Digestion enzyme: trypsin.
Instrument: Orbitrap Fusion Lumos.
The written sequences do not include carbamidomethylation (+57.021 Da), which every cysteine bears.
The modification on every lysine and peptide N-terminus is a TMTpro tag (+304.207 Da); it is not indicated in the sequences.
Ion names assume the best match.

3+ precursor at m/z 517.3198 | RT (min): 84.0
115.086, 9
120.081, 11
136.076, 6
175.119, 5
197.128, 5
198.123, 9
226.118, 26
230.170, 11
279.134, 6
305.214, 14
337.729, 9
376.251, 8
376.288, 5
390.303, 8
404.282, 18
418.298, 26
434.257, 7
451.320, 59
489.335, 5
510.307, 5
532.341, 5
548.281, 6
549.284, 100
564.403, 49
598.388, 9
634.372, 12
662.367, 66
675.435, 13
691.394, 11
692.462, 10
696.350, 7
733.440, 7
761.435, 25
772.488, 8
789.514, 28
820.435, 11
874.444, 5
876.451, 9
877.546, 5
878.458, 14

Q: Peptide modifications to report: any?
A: No modifications to list.

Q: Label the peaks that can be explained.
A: y1 +K = 451.320, y2 +L = 564.403, y3 +Q = 692.462, y4 +P = 789.514, b1 +E = 434.257, b2 +D = 549.284, b3 +I = 662.367, b4 +V = 761.435, y3-NH3 = 675.435, y4-NH3 = 772.488, a3 = 634.372, a4 = 733.440, internal-VP = 197.128, internal-PQ-CO = 198.123, internal-PQ = 226.118, whole tag = 305.214

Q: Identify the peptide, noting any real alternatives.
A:
  EDIVPQLK [99%]

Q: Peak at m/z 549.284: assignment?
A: m/z 549.284 is due to b2, that is, the first 2 residues (ED), charge 1+.

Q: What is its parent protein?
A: Myoferlin (Myof, Q69ZN7), residues 1396 to 1403.

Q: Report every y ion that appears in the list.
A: y1, y2, y3 and y4.